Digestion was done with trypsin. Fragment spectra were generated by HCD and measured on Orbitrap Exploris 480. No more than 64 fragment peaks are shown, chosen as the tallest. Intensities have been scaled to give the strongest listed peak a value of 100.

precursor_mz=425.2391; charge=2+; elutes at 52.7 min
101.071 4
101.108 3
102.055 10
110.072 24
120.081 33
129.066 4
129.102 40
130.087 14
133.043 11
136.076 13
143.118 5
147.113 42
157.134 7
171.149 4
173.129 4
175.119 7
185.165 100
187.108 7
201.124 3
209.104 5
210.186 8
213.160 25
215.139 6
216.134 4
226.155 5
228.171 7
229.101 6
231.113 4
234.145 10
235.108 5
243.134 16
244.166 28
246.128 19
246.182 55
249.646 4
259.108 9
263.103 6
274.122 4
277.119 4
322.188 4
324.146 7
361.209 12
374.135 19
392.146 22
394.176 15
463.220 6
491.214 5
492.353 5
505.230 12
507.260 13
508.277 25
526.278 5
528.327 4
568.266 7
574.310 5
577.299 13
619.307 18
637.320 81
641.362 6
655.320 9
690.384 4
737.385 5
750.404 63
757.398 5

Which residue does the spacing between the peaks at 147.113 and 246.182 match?
The difference is 99.069, which corresponds to valine (V), residue mass 99.068.

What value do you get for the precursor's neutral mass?
Subtract 1.00728 from the m/z and multiply the result by 2: 848.464 Da.

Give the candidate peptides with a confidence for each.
{"VLEFDVK": 0.99}

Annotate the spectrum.
101.108,imm. K
102.055,imm. E
120.081,imm. F
129.102,y1-H2O
130.087,y1-NH3
147.113,y1
185.165,a2
213.160,b2
215.139,LE-CO internal
228.171,y2-H2O
235.108,FD-CO internal
243.134,LE internal
246.128,y4-NH3++
246.182,y2
259.108,EF-H2O internal
263.103,FD internal
277.119,EF internal
361.209,y3
374.135,EFD-H2O internal
392.146,EFD internal
491.214,EFDV internal
505.230,LEFD internal
508.277,y4
619.307,y5-H2O
637.320,y5
750.404,y6

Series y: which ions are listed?
y1, y2, y3, y4, y5 and y6.

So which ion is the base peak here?
m/z 185.165 is due to a2, that is, the first 2 residues (VL), charge 1+, minus CO.